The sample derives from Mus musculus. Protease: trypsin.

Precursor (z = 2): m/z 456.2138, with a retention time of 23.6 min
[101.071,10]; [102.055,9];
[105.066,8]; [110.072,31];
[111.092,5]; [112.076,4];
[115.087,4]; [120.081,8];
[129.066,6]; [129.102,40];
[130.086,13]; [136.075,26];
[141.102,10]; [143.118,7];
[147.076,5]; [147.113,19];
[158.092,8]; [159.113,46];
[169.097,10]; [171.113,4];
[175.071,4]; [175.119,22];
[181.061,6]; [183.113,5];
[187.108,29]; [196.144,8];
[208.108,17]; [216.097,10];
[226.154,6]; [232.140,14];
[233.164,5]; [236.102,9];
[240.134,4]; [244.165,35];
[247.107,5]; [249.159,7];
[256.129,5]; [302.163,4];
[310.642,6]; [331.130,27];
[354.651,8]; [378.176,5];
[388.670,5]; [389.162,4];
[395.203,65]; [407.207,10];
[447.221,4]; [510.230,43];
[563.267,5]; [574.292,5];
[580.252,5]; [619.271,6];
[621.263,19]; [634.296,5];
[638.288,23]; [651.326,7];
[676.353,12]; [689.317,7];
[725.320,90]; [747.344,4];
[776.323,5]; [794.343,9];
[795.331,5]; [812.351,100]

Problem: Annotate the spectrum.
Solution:
101.07: Imm-Q
136.08: Imm-Y
147.08: int SS-CO
158.09: y1-NH3
159.11: a2
169.10: b2-H2O
175.07: int SS
175.12: y1
187.11: b2
216.10: int SQ
232.14: y2
247.11: y4-NH3++
256.13: b3-H2O
310.64: y5-H2O++
354.65: y6-NH3++
378.18: y3-NH3
395.20: y3
510.23: y4
621.26: y5-NH3
638.29: y5
725.32: y6
794.34: y7-H2O
795.33: y7-NH3
812.35: y7

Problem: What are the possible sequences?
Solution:
* VSSQDYGR, 99%

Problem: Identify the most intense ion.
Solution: The identity of the m/z 812.351 peak is y7: the last 7 residues (SSQDYGR), charge 1+.

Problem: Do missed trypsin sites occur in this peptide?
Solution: There are none.